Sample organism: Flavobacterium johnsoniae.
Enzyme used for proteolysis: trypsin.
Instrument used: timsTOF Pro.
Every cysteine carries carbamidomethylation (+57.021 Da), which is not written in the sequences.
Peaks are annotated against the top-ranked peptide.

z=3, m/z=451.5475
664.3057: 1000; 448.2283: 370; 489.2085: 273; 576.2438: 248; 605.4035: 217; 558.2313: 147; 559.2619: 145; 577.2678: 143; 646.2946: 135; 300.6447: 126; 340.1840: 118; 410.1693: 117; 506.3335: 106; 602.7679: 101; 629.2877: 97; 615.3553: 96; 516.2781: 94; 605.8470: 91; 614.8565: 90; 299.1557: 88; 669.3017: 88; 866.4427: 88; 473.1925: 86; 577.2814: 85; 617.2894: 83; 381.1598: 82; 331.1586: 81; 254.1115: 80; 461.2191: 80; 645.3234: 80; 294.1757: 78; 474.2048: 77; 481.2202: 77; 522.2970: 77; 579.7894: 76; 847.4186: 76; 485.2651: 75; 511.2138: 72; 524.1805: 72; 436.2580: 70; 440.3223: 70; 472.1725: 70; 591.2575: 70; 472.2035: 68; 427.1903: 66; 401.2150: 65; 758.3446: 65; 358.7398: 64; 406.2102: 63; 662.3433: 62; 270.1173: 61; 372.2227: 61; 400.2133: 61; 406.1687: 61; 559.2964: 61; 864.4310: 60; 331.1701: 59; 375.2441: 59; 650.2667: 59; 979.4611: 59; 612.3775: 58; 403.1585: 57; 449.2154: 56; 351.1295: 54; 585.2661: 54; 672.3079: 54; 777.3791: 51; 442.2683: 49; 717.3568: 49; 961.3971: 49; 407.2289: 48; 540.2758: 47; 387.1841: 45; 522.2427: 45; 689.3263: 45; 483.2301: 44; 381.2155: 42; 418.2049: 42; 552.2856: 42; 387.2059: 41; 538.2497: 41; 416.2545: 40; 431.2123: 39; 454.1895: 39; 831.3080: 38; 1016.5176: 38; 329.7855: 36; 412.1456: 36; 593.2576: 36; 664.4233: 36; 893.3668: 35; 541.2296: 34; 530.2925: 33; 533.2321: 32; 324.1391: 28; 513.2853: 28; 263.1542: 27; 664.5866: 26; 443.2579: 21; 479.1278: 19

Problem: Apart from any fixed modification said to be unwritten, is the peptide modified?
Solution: No, nothing to report.

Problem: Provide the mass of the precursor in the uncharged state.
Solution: By the relation M = (m/z − 1.00728) × 3, M is 1351.621 Da.

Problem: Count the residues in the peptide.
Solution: 11 residues.

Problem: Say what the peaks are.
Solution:
324.1391 y5-NH3²⁺
331.1586 internal KDS
403.1585 internal SEW
431.2123 y3-NH3
448.2283 y3
461.2191 a4
481.2202 y8-H2O²⁺
489.2085 b4
558.2313 b5-H2O
559.2619 y4-H2O
576.2438 b5
577.2678 y4
646.2946 y5-H2O
664.3057 y5
672.3079 b6-NH3
689.3263 b6
758.3446 b7-H2O
777.3791 y6
864.4310 y7
979.4611 y8

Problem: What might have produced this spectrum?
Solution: MNKDSISEWSR
Est. probability: 99%
Next best: nothing close

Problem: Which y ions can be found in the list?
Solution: y3, y4, y5, y6, y7 and y8.

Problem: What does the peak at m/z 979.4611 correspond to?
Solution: Assignment for m/z 979.4611: y8, i.e. the last 8 residues (DSISEWSR), charge 1+.